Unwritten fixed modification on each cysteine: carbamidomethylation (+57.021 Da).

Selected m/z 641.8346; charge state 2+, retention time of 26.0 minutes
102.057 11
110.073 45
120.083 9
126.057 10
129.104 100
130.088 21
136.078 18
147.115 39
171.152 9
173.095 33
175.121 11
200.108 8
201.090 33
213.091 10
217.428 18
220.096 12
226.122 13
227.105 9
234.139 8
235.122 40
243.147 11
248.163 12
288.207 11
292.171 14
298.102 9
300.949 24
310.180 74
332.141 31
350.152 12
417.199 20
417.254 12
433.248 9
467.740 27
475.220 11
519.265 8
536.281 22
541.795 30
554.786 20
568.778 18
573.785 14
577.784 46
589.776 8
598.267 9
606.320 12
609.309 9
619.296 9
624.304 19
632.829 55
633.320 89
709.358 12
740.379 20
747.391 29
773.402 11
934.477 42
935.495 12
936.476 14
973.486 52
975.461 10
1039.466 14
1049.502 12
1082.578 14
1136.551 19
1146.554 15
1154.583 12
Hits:
1) AEFDRKPEYK [confident]
Molecular formula: C58H87N15O18
Share of listed intensity explained: 51%
Bond coverage: 6 of 9
Observed mass: 1281.655 Da
Ion assignments:
102.057  E immonium
120.083  F immonium
129.104  y1-H2O
130.088  y1-NH3
136.078  Y immonium
147.115  y1
173.095  a2
201.090  b2
227.105  PE internal
292.171  y2-H2O
310.180  y2
536.281  y4
541.795  y8(2+)
568.778  b9(2+)
606.320  y9(2+)
619.296  b5
632.829  precursor-H2O(2+)
633.320  precursor-NH3(2+)
747.391  b6
973.486  b8
1082.578  y8
1136.551  b9
Looks chimeric with: HPDPQFEGQTK, 2+, precursor 642.31. Ions: b2 235.122, y2 248.163, b3 350.152, y4 433.248, y6 709.358, y8 934.477, y9 1049.502, y10 1146.554

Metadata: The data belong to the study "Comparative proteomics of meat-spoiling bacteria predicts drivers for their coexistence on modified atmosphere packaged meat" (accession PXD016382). Sample details: material: bacterial cells; medium: meat simulation medium; time: exponential growth phase. Proteolysis: trypsin. Fragmentation was carried out by HCD, with Q Exactive HF-X as the instrument.